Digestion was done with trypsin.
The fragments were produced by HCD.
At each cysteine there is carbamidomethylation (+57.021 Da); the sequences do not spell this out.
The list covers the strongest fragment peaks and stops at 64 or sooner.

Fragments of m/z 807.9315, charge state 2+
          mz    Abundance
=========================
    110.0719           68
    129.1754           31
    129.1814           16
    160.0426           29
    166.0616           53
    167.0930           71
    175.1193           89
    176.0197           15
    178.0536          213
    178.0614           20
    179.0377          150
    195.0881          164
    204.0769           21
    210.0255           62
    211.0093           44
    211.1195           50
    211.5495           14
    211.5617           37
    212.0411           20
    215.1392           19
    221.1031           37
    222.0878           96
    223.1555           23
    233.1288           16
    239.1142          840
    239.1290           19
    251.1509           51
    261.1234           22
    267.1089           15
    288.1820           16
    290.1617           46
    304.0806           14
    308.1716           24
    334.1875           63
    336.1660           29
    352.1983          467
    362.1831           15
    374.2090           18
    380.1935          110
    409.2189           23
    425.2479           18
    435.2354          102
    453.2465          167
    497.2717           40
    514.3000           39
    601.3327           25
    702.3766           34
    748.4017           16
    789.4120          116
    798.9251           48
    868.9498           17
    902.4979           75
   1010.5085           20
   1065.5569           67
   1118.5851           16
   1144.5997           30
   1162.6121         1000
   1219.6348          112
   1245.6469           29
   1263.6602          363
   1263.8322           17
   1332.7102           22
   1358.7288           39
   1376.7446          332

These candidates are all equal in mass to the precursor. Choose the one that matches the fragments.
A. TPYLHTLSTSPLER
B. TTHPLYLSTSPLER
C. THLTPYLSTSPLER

C = THLTPYLSTSPLER. The b and y ions that match come to 6 for A, 7 for B and 13 for C.

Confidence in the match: 99%
Fragment annotation: 175.12 = y1+, 514.30 = y4+, 601.33 = y5+, 702.38 = y6+, 789.41 = y7+, 902.50 = y8+, 1065.56 = y9+, 1162.61 = y10+, 1263.66 = y11+, 1376.74 = y12+, 239.11 = b2+, 352.20 = b3+, 453.25 = b4+, 497.27 = y4-NH3+, 1144.60 = y10-H2O+, 1245.65 = y11-H2O+, 1358.73 = y12-H2O+, 748.40 = y13-H2O++, 221.10 = b2-H2O+, 334.19 = b3-H2O+, 435.24 = b4-H2O+, 211.12 = a2+, 798.93 = parent-H2O++, 215.14 = int(LT), 223.16 = int(HL-CO), 233.13 = int(PY-CO), 251.15 = int(HL), 261.12 = int(PY), 374.21 = int(PYL), 110.07 = imm H